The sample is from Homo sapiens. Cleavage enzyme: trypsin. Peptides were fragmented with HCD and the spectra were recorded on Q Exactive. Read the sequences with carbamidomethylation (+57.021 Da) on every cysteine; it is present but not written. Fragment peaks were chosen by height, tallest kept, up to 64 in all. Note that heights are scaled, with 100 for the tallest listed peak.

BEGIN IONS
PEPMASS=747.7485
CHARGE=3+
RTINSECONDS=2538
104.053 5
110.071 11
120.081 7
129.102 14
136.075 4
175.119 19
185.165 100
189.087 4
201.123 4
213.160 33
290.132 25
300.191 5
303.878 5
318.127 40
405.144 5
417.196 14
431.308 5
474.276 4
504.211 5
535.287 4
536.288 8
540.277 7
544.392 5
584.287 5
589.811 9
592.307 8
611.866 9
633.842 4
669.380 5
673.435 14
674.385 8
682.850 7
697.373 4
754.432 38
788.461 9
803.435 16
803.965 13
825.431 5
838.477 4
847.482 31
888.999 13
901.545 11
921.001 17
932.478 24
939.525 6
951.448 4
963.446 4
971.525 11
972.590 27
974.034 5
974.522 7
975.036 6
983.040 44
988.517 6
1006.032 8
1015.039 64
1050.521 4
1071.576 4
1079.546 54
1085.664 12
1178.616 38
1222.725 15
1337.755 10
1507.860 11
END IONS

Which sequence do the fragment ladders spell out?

For precursor m/z 747.7485 and charge 3+: neutral mass 2240.224 Da.

y series, read from the C-terminus, beginning at water plus a proton (19.018):
y1 175.119: +156.101 = R
y3 431.308: +256.189 = a mass that would fit K + K
y4 544.392: +113.084 = L/I
y5 673.435: +129.043 = E
y6 788.461: +115.026 = D
y7 901.545: +113.084 = L/I
y8 972.590: +71.045 = A
y9 1085.664: +113.074 = L/I
y10 1222.725: +137.061 = H
y11 1337.755: +115.030 = D
y13 1507.860: +170.105 = maybe A + V, or G + L/I; order not shown
From the last y ion to the whole peptide (MH+): 733.37 = an unread stretch

b ladder from the N-terminus, baseline proton = 1.007:
b2 213.160: +212.153 = maybe L/I + V; order not shown
b3 300.191: +87.031 = S

The complement of y 1507.860 lies 434.19 from b 300.191: an unread stretch

Putting the steps together: [212.153 Da]S[434.19 Da][170.105 Da]DHLALDEL[256.189 Da]R. This is not a full sequence. Each L may be isoleucine.

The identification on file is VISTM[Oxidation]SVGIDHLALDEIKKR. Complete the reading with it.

212.153 = VI (calculated 212.152)
434.19 = TM[Oxidation]SV (calculated 434.184)
170.105 = GI (calculated 170.106)
256.189 = KK (calculated 256.190)
Calculated mass 2240.220 Da; observed 2240.224 Da.

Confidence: firm
Peak identities:
- 175.119: y1
- 431.308: y3
- 544.392: y4
- 673.435: y5
- 788.461: y6
- 901.545: y7
- 972.590: y8
- 1085.664: y9
- 1222.725: y10
- 611.866: y10²⁺
- 1337.755: y11
- 669.380: y11²⁺
- 1507.860: y13
- 754.432: y13²⁺
- 803.965: y14²⁺
- 847.482: y15²⁺
- 921.001: y16²⁺
- 971.525: y17²⁺
- 1015.039: y18²⁺
- 1071.576: y19²⁺
- 213.160: b2
- 300.191: b3
- 838.477: y15-H2O²⁺
- 888.999: y16-CH4SO²⁺
- 939.525: y17-CH4SO²⁺
- 983.040: y18-CH4SO²⁺
- 1006.032: y18-H2O²⁺
- 185.165: a2
- 189.087: internal-ST
- 201.123: internal-IS
- 104.053: immonium M
- 110.071: immonium H
Another precursor seems to contribute: MWVFEETVNGRK (2+), giving b2 318.127, b3 417.196, y4 474.276, y7 803.435, y8 932.478, y9 1079.546, y10 1178.616